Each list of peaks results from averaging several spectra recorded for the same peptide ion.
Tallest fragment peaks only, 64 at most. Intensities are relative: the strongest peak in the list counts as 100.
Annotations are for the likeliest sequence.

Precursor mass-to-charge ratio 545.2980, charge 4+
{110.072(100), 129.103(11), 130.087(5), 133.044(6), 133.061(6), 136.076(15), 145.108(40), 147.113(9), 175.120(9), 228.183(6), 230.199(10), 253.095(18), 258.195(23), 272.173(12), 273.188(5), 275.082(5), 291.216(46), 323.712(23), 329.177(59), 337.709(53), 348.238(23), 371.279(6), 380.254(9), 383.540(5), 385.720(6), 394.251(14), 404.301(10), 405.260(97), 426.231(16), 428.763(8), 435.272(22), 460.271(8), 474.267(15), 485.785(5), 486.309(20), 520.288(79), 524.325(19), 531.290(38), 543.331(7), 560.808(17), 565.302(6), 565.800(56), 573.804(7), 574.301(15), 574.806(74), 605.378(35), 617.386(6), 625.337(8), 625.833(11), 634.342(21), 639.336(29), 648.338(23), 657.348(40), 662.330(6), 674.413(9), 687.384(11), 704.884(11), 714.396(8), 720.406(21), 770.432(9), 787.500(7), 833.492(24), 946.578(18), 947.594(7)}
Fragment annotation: 291.216 [y1] | 348.238 [y2] | 405.260 [y3] | 520.288 [y4] | 657.348 [y5] | 329.177 [y5²⁺] | 770.432 [y6] | 385.720 [y6²⁺] | 273.188 [b2²⁺] | 674.413 [b3] | 337.709 [b3²⁺] | 787.500 [b4] | 394.251 [b4²⁺] | 474.267 [b5²⁺] | 531.290 [b6²⁺] | 574.806 [b7²⁺] | 648.338 [b8²⁺] | 704.884 [b9²⁺] | 639.336 [y5-H2O] | 565.800 [b7-H2O²⁺] | 253.095 [internal HD] | 275.082 [internal C[Carbamidomethyl]N] | 110.072 [imm(H)] | 133.044 [imm(C(cam))] | 145.108 [cleaved tag]
First choice: [iTRAQ4plex]-K[iTRAQ4plex]QEIC[Carbamidomethyl]NSFLIHDGGK[iTRAQ4plex]
Estimated confidence: 99%
Intensity explained: 64%
Bond coverage: 13 of 14
Order taken from the database: K1-Q2

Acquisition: The sample was taken from Plasmodium falciparum. The spectra were recorded with HCD fragmentation.